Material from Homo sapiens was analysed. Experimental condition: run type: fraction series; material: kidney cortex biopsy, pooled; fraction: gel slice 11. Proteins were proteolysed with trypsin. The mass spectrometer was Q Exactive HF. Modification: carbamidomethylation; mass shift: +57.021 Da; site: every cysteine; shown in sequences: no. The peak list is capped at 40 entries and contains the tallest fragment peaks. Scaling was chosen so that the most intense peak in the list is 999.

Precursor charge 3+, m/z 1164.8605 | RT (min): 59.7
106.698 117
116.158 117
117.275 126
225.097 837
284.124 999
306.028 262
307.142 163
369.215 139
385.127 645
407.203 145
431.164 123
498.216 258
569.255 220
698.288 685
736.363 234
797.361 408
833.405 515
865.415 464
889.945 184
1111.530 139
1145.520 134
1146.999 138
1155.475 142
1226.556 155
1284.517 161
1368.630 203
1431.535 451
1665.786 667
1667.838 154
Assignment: SHCIAEVENDEM(ox)PADLPSLAADFVESKDVCK [99%]
Formula: C146H230N38O55S3
Monoisotopic mass: 3491.5531 Da
Matched intensity: 84%
Cleavages seen: 17 of 30
Source protein: Albumin (ALB, P02768)
Protein positions: 311-341
Measured neutral mass: 3491.560 Da
Residues the ladder does not order: S1-H2, E8-D10, P13-D15, P17-L19, F23-V24, S26-V29, C30-K31
Annotation:
- 284.124: internal PAD
- 225.097: b2
- 698.288: b6
- 1665.786: y15
- 385.127: b3
- 833.405: y15 2+
- 865.415: y7
- 1431.535: b12
- 797.361: b7
- 498.216: b4
- 736.363: y6
- 569.255: b5
- 1368.630: y12
- 889.945: y16 2+
- 307.142: y2
- 1284.517: b11
- 1226.556: y10
- 1155.475: b10
- 1111.530: y9